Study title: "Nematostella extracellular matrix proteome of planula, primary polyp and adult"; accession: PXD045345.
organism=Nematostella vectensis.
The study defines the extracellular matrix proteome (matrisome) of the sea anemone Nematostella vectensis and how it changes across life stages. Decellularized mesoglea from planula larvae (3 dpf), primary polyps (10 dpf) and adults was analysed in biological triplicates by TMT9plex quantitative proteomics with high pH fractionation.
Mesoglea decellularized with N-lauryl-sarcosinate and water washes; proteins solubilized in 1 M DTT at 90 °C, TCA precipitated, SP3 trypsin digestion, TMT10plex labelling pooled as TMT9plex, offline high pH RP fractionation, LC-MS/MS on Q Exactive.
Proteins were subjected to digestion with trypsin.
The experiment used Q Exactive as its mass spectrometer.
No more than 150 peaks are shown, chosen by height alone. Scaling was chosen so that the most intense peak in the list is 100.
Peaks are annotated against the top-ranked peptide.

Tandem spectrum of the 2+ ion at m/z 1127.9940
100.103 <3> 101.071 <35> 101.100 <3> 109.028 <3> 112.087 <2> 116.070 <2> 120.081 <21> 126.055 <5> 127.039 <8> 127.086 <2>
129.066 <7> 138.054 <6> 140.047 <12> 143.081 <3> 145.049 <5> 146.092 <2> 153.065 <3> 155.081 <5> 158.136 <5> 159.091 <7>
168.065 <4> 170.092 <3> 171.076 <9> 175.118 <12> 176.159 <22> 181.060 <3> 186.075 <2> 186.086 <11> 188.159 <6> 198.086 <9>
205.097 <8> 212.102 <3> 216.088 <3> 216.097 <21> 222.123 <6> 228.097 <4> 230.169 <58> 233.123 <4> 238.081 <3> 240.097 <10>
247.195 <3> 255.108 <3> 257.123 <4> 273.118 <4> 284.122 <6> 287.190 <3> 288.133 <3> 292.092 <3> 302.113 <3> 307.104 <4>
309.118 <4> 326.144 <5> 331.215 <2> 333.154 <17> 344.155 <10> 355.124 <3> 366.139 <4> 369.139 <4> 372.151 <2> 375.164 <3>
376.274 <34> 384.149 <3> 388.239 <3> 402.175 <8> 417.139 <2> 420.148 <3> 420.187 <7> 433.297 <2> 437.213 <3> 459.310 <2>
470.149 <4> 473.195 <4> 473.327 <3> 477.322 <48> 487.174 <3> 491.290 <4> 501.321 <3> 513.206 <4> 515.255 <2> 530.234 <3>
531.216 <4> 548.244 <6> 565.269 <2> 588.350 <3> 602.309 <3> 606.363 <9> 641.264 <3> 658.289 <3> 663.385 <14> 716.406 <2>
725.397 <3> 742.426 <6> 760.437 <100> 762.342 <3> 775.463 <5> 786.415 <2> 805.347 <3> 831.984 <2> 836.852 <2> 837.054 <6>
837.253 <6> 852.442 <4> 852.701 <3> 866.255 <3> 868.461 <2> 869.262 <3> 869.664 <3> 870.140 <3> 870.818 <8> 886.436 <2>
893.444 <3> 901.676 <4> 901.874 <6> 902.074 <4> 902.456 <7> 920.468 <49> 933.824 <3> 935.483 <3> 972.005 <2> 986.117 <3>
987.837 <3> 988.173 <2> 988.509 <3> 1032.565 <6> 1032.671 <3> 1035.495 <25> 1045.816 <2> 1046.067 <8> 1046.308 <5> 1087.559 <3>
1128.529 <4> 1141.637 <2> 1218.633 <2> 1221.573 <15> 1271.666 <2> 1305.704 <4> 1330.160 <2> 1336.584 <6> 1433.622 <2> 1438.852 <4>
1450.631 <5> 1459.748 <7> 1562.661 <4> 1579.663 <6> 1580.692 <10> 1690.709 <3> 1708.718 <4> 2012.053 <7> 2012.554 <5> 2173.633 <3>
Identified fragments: 101.071 (Q immonium), 120.081 (F immonium), 127.086 (int(PG-CO)), 155.081 (int(PG)), 159.091 (W immonium), 186.086 (int(GQ)), 198.086 (int(QS-H2O)), 205.097 (b(2)), 216.097 (int(QS)), 230.169 (intact tag), 255.108 (int(GQS-H2O)), 257.123 (int(QQ)), 273.118 (int(GQS)), 284.122 (int(PGE)), 302.113 (int(DW)), 326.144 (int(QSQ-H2O)), 333.154 (b(3)), 344.155 (int(QSQ)), 372.151 (int(QEN)), 376.274 (y(1)), 402.175 (b(4)-H2O), 417.139 (int(DWD)), 420.187 (b(4)), 459.310 (y(2)-H2O), 473.195 (int(SQQE)), 477.322 (y(2)), 487.174 (int(QEND)), 530.234 (b(5)-H2O), 531.216 (b(5)-NH3), 548.244 (b(5)), 588.350 (y(3)-H2O), 606.363 (y(3)), 658.289 (b(6)-H2O), 663.385 (y(4)), 742.426 (y(5)-H2O), 760.437 (y(5)), 805.347 (b(7)), 902.456 (y(6)-H2O), 920.468 (y(6)), 1035.495 (y(7)), 1221.573 (y(8)), 1433.622 (y(10)-NH3), 1450.631 (y(10)), 1562.661 (y(11)-NH3), 1690.709 (y(12)-NH3)
Putative IDs:
1. FGQSQQENDWDC(+57.02)PGETK(+229.16), 0.99
Modifications: carbamidomethylation on C12 and a TMT 6/10/11-plex tag on K17; Formula: C92[13C]4H140N25[15N]O35S; Intensity explained: 58%; Bonds covered: 13 of 16; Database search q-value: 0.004; Precursor neutral mass: 2253.973 Da